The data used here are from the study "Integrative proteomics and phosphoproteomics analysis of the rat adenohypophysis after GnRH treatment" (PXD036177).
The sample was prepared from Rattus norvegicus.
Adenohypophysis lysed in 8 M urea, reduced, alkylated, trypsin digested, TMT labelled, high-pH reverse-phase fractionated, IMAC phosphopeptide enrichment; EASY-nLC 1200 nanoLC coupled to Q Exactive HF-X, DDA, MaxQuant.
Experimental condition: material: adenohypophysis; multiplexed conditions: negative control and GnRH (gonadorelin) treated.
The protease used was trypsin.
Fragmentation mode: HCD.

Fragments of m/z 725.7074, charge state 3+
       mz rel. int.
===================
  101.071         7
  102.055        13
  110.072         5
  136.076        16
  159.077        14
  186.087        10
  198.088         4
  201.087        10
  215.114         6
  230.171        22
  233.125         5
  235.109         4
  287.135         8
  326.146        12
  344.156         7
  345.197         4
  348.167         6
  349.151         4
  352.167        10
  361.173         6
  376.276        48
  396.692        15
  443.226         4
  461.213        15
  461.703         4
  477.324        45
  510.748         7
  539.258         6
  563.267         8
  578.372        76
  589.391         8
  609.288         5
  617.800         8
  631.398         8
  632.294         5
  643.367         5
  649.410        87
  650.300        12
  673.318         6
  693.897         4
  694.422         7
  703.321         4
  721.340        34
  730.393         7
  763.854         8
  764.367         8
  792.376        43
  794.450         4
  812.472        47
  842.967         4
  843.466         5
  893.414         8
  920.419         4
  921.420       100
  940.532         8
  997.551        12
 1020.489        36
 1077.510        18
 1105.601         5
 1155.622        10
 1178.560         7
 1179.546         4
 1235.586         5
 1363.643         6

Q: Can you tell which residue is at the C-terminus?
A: Lysine, written K.

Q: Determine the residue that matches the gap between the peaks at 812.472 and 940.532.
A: Observed 128.060, residue mass 128.059, matched to glutamine (Q).

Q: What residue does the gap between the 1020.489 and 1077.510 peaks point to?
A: The gap amounts to 57.021; the matching residue is glycine (G) at residue mass 57.021.

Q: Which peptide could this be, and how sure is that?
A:
1) [TMT6plex]-DSMSAAEVGTGQYATTK[TMT6plex] | near certain

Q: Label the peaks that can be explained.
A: 376.276 is y1, 477.324 is y2, 578.372 is y3, 649.410 is y4, 812.472 is y5, 940.532 is y6, 997.551 is y7, 1155.622 is y9, 345.197 is b1, 563.267 is b3, 650.300 is b4, 721.340 is b5, 792.376 is b6, 921.420 is b7, 1020.489 is b8, 1077.510 is b9, 1178.560 is b10, 1235.586 is b11, 1363.643 is b12, 631.398 is y4-18, 632.294 is b4-18, 159.077 is internal-SA, 186.087 is internal-GQ, 201.087 is internal-AE, 235.109 is internal-YA, 287.135 is internal-TGQ, 344.156 is internal-GTGQ, 349.151 is internal-GQY, 101.071 is imm Q, 102.055 is imm E, 136.076 is imm Y, 230.171 is cleaved tag

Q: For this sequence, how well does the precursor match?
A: By calculation the m/z is 725.7050, which means an error of +3.3 ppm.